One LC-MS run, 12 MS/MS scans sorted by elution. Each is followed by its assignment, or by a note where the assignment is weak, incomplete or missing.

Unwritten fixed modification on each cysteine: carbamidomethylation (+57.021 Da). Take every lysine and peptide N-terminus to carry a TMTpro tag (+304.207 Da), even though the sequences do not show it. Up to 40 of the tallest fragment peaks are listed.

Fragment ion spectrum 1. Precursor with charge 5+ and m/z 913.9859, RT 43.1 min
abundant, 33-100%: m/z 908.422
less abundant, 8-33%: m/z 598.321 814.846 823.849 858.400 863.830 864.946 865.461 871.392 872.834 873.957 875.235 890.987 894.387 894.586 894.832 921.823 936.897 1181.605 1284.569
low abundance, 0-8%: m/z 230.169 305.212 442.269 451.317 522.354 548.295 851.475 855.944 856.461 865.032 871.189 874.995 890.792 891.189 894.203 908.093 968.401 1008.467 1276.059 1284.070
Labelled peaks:
  451.317 y1 +K
  522.354 y2 +A
  851.475 y5 +EEA
  858.400 y12²⁺
  908.422 y21³⁺
  442.269 b1 +H
  921.823 b12²⁺
  598.321 b3-H3PO4
  872.834 b12-H3PO4²⁺
  305.212 whole tag
Best hit: HSS(+79.97)PHQS(+79.97)EDEEDPRNGPLEEDGERYDEDEEAAK via the M+1 peak
Certainty: very low
Not ruled out: HSS(+79.97)PHQS(+79.97)EDEEDPRN(+0.98)GPLEEDGERYDEDEEAAK (very low); HS(+79.97)SPHQS(+79.97)EDEEDPRNGPLEEDGERYDEDEEAAK via the M+1 peak (very low)

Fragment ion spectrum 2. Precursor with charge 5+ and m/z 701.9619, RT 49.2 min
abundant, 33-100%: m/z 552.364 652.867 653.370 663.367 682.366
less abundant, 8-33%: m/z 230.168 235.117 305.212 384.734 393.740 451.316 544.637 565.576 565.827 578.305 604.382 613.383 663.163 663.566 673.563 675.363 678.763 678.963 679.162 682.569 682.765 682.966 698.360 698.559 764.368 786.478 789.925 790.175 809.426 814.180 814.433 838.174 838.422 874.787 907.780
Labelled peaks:
  451.316 y1 +K
  552.364 y2 +T
  786.478 y4 +PH
  393.740 y4²⁺
  578.305 b3 +ESG
  764.368 b5 +AD
  384.734 y4-H2O²⁺
  698.360 precursor-NH3⁵⁺
  305.212 whole tag
  698.559 precursor-NH3⁵⁺ M+1
Best hit: ESGADGASTS(+79.97)PRNQNKPFSVPHTK via the M+1 peak
Certainty: very low
Not ruled out: ESGADGAS(+79.97)TSPRNQNKPFSVPHTK via the M+1 peak (very low); ESGADGASTSPRNQNKPFS(+79.97)VPHTK via the M+1 peak (very low); ESGADGAST(+79.97)SPRNQNKPFSVPHTK via the M+1 peak (very low)
Localization is not certain.

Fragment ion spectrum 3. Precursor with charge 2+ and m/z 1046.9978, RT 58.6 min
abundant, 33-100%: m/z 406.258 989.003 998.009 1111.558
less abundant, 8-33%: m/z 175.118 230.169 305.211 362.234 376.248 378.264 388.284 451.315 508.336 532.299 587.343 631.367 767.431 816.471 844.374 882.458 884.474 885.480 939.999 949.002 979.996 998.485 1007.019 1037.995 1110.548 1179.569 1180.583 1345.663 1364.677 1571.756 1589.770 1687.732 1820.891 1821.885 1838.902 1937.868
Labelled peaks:
  451.315 y1 +K
  508.336 y2 +G
  767.431 y4 +QM
  882.458 y5 +D
  1110.548 y7 +PM
  406.258 b1 +T
  631.367 b3 +PQ
  1179.569 y8-H3PO4
  884.474 b6-H3PO4
  378.264 a1
  305.211 whole tag
  885.480 b6-H3PO4 M+1
  1111.558 y7 M+1
  1180.583 y8-H3PO4 M+1
Best hit: TPQPSS(+79.97)PMDQMGK via the M+1 peak
Certainty: high
Not ruled out: TPQPS(+79.97)SPMDQMGK via the M+1 peak (very low)
Localization is not certain.
Molecular formula: C73[13C]14H145N18[15N]4O30PS2 | Theoretical neutral mass: 2091.0027 Da | Share of listed intensity explained: 36% | Backbone bonds with an ion: 7 of 12

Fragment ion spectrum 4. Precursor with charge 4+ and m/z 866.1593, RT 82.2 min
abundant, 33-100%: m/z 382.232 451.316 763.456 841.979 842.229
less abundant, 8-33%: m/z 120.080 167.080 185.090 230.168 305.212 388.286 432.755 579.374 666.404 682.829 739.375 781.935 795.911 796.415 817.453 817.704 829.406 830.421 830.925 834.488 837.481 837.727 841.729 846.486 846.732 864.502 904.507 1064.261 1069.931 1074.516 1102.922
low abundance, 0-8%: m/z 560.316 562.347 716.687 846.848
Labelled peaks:
  451.316 y1 +K
  579.374 y2 +Q
  666.404 y3 +S
  763.456 y4 +P
  382.232 y4²⁺
  864.502 y5 +T
  432.755 y5²⁺
  560.316 y8²⁺ +PSA
  682.829 b9²⁺
  739.375 b10²⁺ +L
  795.911 b11²⁺ +L
  562.347 y2-NH3
  846.486 y5-H2O
  904.507 b6-H3PO4
  830.421 b12-H3PO4²⁺
  167.080 int. PS-H2O
  185.090 int. PS
  120.080 immonium F
  305.212 whole tag
  796.415 b11²⁺ M+1
  830.925 b12-H3PO4²⁺ M+1
Best hit: SVSTRS(+79.97)PHQLLS(+79.97)PSSFS(+79.97)PSATPSQK
Certainty: low
Not ruled out: SVSTRS(+79.97)PHQLLS(+79.97)PSS(+79.97)FSPSATPSQK (very low); SVSTRS(+79.97)PHQLLS(+79.97)PS(+79.97)SFSPSATPSQK (very low)
Localization is not certain.

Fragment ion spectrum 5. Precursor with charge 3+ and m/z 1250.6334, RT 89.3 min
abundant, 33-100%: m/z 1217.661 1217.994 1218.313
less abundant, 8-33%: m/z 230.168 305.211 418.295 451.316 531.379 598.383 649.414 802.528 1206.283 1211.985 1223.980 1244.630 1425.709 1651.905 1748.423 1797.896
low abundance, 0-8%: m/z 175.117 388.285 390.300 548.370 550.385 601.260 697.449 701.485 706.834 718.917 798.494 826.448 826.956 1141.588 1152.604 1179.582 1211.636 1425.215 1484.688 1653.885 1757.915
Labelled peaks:
  451.316 y1 +K
  649.414 y3 +PT
  418.295 b1 +L
  531.379 b2 +L
  701.485 b4 +GL
  802.528 b5 +T
  1179.582 b21²⁺
  1425.215 y22-H3PO4²⁺
  390.300 a1
  1217.661 precursor-H3PO4³⁺
  1244.630 precursor-NH3³⁺
  305.211 whole tag
  1217.994 precursor-H3PO4³⁺ M+1
  1425.709 y22-H3PO4²⁺ M+1
Best hit: LLGLTPPEGGAGDRSEEEASST(+79.97)EKPTK via the M+1 peak
Certainty: very low
Not ruled out: LLGLTPPEGGAGDRSEEEAS(+79.97)STEKPTK via the M+1 peak (very low); LLGLTPPEGGAGDRSEEEASS(+79.97)TEKPTK via the M+1 peak (very low); LLGLTPPEGGAGDRS(+79.97)EEEASSTEKPTK via the M+1 peak (very low)
Localization is not certain.

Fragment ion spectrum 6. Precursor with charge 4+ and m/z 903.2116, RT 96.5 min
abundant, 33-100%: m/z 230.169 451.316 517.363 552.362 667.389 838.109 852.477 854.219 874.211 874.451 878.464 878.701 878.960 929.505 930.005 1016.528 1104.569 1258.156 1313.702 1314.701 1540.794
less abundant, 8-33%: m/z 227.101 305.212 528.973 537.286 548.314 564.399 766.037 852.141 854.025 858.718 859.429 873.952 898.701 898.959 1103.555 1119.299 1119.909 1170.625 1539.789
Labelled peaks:
  548.314 y4
  1016.528 y8
  1103.555 y9 +S
  1313.702 y11 +PL
  1539.789 y13 +PE
  305.212 whole tag
  1314.701 y11 M+1
  1540.794 y13 M+1
Best hit: ALQS(+79.97)HSSPEGKEEPEPLSPELEYIPR via the M+2 peak
Certainty: very low
Not ruled out: ALQSHSS(+79.97)PEGKEEPEPLSPELEYIPR via the M+2 peak (very low); ALQSHS(+79.97)SPEGKEEPEPLSPELEYIPR via the M+2 peak (very low)
Localization is not certain.

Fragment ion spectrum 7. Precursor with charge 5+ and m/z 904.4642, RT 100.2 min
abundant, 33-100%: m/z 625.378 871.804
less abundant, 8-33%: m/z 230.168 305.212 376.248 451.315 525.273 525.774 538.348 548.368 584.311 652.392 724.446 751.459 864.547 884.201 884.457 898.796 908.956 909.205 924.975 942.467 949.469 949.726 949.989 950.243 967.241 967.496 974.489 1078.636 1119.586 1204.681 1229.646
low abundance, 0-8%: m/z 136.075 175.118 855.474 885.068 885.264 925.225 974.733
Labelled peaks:
  451.315 y1 +K
  538.348 y2 +S
  625.378 y3 +S
  724.446 y4 +V
  652.392 b3 +SFL
  751.459 b4 +V
  864.547 b5 +I
  1078.636 b7 +VD
  1204.681 b9-H3PO4
  136.075 immonium Y
  305.212 whole tag
Best hit: SFLVIVDGS(+79.97)PKNDDGHKTEQPDEEYVSSK via the M+1 peak
Certainty: moderate
Not ruled out: SFLVIVDGS(+79.97)PKN(+0.98)DDGHKTEQPDEEYVSSK (very low)
The extra dalton could be deamidation or an isotope peak.

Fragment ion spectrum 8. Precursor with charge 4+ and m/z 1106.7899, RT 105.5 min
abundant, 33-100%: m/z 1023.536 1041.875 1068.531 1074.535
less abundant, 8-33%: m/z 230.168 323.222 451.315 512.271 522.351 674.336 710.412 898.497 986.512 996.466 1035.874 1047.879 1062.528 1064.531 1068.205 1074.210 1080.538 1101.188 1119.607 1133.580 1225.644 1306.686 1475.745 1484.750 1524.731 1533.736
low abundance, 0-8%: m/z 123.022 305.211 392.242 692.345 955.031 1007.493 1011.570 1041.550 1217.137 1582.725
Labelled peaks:
  451.315 y1 +K
  522.351 y2 +A
  710.412 y4 +GM
  1023.536 y7 +PTN(+0.98)
  512.271 y7²⁺
  996.466 b6
  392.242 b5-H3PO4²⁺
  898.497 b6-H3PO4
  305.211 whole tag
Best hit: RVS(+79.97)GPDPKPGSNCSPAQSVLSEVPS(+79.97)VPTN(+0.98)GMAK
Certainty: low

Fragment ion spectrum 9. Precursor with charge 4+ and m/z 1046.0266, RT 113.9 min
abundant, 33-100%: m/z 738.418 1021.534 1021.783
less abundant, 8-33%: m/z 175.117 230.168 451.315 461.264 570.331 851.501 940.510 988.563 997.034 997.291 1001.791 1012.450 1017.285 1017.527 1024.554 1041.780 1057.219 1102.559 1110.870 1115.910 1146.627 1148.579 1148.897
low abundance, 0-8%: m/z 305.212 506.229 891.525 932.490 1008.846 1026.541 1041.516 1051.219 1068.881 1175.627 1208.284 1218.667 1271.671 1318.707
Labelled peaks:
  175.117 y1 +R
  570.331 y6
  738.418 y8 +PA
  851.501 y9 +L
  988.563 y10 +H
  1146.627 y12 +SA
  1318.707 y14 +TA
  1012.450 b6
  461.264 b2-H3PO4
  940.510 b11-H3PO4²⁺
  1041.516 precursor-NH3⁴⁺
  305.212 whole tag
Best hit: SS(+79.97)PQLDPLRKS(+79.97)PTMEQAVQTASAHLPAPAAVGR via the M+1 peak
Certainty: moderate
Not ruled out: S(+79.97)SPQLDPLRKS(+79.97)PTMEQAVQTASAHLPAPAAVGR via the M+1 peak (very low)
Localization is not certain.

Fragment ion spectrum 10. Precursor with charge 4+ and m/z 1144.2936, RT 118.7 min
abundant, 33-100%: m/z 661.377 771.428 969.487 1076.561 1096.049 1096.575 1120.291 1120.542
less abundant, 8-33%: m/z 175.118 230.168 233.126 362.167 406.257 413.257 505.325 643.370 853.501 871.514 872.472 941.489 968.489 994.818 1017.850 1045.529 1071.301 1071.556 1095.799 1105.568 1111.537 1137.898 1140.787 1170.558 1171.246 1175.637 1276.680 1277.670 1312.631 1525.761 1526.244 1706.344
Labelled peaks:
  175.118 y1 +R
  771.428 y7
  872.472 y8 +T
  1076.561 y10 +GF
  1175.637 y11 +V
  1276.680 y12 +T
  406.257 b1 +T
  505.325 b2 +V
  969.487 b6
  661.377 b4-H3PO4
  871.514 b6-H3PO4
  1312.631 b9-H3PO4
  941.489 a6
Best hit: TVS(+79.97)SPIPYT(+79.97)PS(+79.97)PSSSRPISPGLSYASHTVGFTPPTSLTR
Certainty: very low
Not ruled out: TVS(+79.97)SPIPYTPS(+79.97)PSSSRPIS(+79.97)PGLSYASHTVGFTPPTSLTR (very low); TVSS(+79.97)PIPYTPS(+79.97)PS(+79.97)SSRPISPGLSYASHTVGFTPPTSLTR (very low); TVS(+79.97)SPIPY(+79.97)TPS(+79.97)PSSSRPISPGLSYASHTVGFTPPTSLTR (very low)
Localization is not certain.

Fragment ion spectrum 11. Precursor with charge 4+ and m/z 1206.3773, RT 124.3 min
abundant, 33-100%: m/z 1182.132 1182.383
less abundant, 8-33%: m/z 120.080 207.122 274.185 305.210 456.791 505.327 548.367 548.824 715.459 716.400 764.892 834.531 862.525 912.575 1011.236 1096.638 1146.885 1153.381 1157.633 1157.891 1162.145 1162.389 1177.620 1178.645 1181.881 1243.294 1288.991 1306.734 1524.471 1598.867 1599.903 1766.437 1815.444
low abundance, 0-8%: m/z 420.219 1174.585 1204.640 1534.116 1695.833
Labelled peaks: none
Best hit: unidentified

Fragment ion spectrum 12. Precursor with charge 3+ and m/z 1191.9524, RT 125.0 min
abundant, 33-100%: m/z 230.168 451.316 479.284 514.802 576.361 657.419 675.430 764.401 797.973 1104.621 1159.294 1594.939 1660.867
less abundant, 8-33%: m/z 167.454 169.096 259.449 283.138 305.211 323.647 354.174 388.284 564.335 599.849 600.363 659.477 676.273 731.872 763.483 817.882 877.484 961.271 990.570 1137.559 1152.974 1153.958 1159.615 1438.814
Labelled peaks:
  451.316 y1 +K
  1594.939 y8
  797.973 y8²⁺
  764.401 b5
  877.484 b6 +I
  990.570 b7 +L
  1104.621 b8 +N
  305.211 whole tag
Best hit: LGSSDILNYS(+79.97)GNLMEPPFQNQKK via the M+1 peak
Certainty: moderate
Not ruled out: LGSSDILNY(+79.97)SGNLMEPPFQNQKK via the M+1 peak (very low)
Localization is not certain.

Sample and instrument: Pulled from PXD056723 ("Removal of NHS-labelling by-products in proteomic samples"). Species listed for the study: Homo sapiens and Bos taurus. Sample details: strain: Expi293; material: cell line tryptic peptides; treatment: pooled quench conditions; extract: phosphopeptide enriched (Zr IMAC); pooled channels: Tris, hydroxylamine, methylamine quench. The protein sample was treated with trypsin for digestion. MS/MS on Orbitrap Ascend, fragmentation by HCD.